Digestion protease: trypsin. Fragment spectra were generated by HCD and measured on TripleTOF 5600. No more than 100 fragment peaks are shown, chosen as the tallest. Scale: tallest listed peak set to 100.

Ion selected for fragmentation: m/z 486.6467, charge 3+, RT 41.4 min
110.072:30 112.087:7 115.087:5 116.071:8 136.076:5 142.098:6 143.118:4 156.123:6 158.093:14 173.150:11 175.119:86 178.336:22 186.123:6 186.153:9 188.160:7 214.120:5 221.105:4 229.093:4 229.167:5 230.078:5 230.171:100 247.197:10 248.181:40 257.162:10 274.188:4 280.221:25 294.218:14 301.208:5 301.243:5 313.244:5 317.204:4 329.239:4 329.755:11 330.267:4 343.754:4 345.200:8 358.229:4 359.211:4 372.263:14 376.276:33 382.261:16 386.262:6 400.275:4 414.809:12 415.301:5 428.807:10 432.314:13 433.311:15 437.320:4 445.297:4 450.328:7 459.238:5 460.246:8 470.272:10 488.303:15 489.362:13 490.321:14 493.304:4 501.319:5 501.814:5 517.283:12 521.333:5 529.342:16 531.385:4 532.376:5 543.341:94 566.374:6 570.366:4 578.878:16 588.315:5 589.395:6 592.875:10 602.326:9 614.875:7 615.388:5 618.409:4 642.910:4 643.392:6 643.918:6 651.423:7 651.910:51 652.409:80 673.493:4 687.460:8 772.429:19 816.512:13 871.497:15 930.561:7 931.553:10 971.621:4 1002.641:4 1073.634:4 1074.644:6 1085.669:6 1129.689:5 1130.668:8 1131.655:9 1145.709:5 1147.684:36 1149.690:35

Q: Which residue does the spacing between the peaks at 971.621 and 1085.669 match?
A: The gap comes to 114.048. The residue that fits is asparagine (N), residue mass 114.043.

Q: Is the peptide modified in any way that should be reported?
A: Yes, record a TMT 6/10/11-plex tag on the N-terminus and a TMT 6/10/11-plex tag on K1.

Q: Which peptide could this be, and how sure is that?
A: [TMT6plex]-K[TMT6plex]VGIDNVVR
Probability: 99%
Close rivals: n/a

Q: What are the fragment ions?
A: 230.171 [intact tag]; 543.341 [b6^2+]; 175.119 [y1]; 772.429 [y7]; 871.497 [y8]; 294.218 [b1^2+]; 158.093 [y1-17]; 372.263 [b3^2+]; 592.875 [b7^2+]; 257.162 [y2-17]; 428.807 [b4^2+]; 470.272 [y4-17]; 602.326 [y5]; 112.087 [imm R-17]; 1085.669 [b6]; 971.621 [b5]; 274.188 [y2]; 343.754 [b2^2+]

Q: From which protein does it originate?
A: Titin (TTN, Q8WZ42), residues 19569 to 19577.